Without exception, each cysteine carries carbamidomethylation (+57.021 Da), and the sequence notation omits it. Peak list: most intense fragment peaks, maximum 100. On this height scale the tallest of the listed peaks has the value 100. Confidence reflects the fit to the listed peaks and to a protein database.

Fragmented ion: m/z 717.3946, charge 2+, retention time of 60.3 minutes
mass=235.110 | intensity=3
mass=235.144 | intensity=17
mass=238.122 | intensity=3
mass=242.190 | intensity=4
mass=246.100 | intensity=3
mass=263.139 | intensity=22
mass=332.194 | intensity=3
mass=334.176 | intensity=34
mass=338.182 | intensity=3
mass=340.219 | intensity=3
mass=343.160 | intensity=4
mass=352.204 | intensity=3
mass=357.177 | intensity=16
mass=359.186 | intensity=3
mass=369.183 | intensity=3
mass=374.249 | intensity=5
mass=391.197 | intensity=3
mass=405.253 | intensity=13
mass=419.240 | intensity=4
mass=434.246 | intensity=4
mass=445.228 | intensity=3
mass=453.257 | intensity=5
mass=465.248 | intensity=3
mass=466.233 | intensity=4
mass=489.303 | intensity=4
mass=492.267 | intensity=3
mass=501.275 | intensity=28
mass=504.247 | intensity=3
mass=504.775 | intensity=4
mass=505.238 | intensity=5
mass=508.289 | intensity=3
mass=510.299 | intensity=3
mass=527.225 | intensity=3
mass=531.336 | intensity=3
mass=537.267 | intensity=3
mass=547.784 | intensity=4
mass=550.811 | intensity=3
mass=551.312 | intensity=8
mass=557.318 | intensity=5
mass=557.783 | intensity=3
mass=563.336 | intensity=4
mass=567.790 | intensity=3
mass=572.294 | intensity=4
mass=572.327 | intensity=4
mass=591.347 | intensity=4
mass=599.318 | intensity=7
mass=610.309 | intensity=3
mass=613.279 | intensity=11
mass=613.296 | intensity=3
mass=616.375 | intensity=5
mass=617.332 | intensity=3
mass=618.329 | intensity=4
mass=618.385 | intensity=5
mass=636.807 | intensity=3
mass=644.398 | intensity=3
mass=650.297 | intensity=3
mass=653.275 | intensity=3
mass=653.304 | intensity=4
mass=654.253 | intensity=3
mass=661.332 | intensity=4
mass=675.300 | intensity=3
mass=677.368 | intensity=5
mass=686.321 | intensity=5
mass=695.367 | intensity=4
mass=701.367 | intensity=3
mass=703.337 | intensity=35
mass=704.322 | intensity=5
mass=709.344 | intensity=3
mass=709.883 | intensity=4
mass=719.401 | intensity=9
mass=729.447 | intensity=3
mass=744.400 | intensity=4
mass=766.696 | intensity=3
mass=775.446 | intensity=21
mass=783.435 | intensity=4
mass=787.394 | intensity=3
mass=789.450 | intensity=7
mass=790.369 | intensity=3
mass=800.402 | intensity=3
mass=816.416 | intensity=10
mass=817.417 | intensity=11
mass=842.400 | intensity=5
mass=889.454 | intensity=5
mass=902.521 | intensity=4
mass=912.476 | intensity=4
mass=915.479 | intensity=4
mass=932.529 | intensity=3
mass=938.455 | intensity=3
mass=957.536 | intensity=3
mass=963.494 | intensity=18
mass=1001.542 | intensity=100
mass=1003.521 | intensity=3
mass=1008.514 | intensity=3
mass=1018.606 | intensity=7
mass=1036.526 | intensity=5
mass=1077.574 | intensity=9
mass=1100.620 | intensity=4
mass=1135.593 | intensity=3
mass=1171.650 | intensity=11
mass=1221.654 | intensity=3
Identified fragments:
y3 +FPR 419.240
y7 775.446
y9 +PE 1001.542
y9²⁺ 501.275
y10 +V 1100.620
y10²⁺ 550.811
y11 +A 1171.650
b2 +VY 263.139
b3 +A 334.176
b8 817.417
y9-H2O²⁺ 492.267
a2 235.144
First choice: VYAVPEGTVVFPR (0.99)
Modified residues: none
Calculated mass: 1432.7715 Da
Cleavages seen: 6 of 12
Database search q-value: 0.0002
Residues the ladder does not order: V1-Y2, P5-E6, G7-T8, F11-R13

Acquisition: Sample species: Adineta vaga. Recorded for this sample: material: whole animal soluble protein extract. The enzyme used for digestion was trypsin. Instrument | timsTOF Pro.